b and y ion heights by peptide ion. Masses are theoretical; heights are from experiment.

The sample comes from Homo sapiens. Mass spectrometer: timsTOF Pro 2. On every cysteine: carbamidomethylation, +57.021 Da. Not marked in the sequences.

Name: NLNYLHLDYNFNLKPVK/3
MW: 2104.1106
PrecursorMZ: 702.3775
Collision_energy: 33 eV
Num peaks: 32
342.177 88 b3
343.234 56 y3
423.266 99 y7(2+)
471.329 54 y4
480.287 78 y8(2+)
505.241 54 b4
561.819 58 y9(2+)
573.783 81 b9(2+)
584.413 62 y5
618.325 28 b5
619.332 62 y10(2+)
630.804 73 b10(2+)
675.874 76 y11(2+)
698.456 58 y6
704.338 80 b11(2+)
744.404 68 y12(2+)
755.383 57 b6
761.360 51 b12(2+)
800.946 55 y13(2+)
845.524 42 y7
868.468 61 b7
881.949 73 b14(2+)
882.478 100 y14(2+)
939.499 49 y15(2+)
959.567 26 y8
980.010 44 b16(2+)
983.495 33 b8
996.041 62 y16(2+)
1122.631 53 y9
1237.658 44 y10
1260.601 19 b10
1350.742 33 y11

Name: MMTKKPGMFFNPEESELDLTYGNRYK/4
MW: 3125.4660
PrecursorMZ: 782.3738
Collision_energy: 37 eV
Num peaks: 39
263.088 36 b2
310.176 35 y2
364.136 46 b3
400.706 45 y6(2+)
451.230 68 y7(2+)
492.231 47 b4
507.772 78 y8(2+)
526.758 88 b9(2+)
565.285 38 y9(2+)
580.320 26 y4
600.292 28 b10(2+)
620.326 9 b5
621.828 88 y10(2+)
637.342 39 y5
657.314 45 b11(2+)
729.865 36 y12(2+)
774.400 32 b7
794.386 22 y13(2+)
800.405 18 y6
834.883 35 b14(2+)
858.907 39 y14(2+)
878.399 35 b15(2+)
901.453 53 y7
905.441 25 b8
907.434 100 y15(2+)
964.455 39 y16(2+)
999.462 43 b17(2+)
1014.537 24 y8
1037.990 34 y17(2+)
1052.509 22 b9
1056.976 21 b18(2+)
1111.524 31 y18(2+)
1113.518 41 b19(2+)
1129.564 35 y9
1199.577 26 b10
1242.648 30 y10
1254.081 35 y21(2+)
1313.620 24 b11
1458.722 27 y12

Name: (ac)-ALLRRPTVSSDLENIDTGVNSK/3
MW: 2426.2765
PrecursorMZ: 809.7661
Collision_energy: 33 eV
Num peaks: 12
348.188 50 y3
496.324 38 b4
518.817 4 b9(2+)
605.325 56 y6
619.846 100 b11(2+)
720.352 11 y7
797.931 39 b14(2+)
911.987 48 b16(2+)
991.021 51 b18(2+)
1040.555 40 b19(2+)
1076.522 39 y10
1141.093 41 b21(2+)

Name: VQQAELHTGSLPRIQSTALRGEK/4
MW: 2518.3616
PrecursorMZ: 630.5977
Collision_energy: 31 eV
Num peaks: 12
276.155 97 y2
427.230 43 b4
454.235 82 b8(2+)
556.273 98 b5
631.330 37 b12(2+)
734.933 35 y13(2+)
774.447 34 y7
806.960 87 y15(2+)
857.484 55 y16(2+)
861.479 49 y8
926.013 43 y17(2+)
1047.077 100 y19(2+)

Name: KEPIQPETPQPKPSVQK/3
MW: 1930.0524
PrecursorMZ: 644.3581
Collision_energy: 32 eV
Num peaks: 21
138.089 5 y2(2+)
392.240 41 y7(2+)
504.795 50 y9(2+)
555.319 89 y10(2+)
574.801 61 b10(2+)
596.340 42 b5
668.367 74 y12(2+)
732.396 5 y13(2+)
783.472 53 y7
788.938 100 y14(2+)
822.436 53 b7
828.951 91 b15(2+)
837.465 62 y15(2+)
892.981 51 b16(2+)
901.986 35 y16(2+)
923.483 61 b8
1008.584 47 y9
1148.595 41 b10
1238.674 47 y11
1245.647 5 b11
1335.727 52 y12

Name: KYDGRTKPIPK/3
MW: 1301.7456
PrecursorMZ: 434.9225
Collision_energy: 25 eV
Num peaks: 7
244.166 32 y2
473.759 35 b8(2+)
530.301 39 b9(2+)
578.827 45 b10(2+)
587.833 100 y10(2+)
721.363 21 b6
849.458 35 b7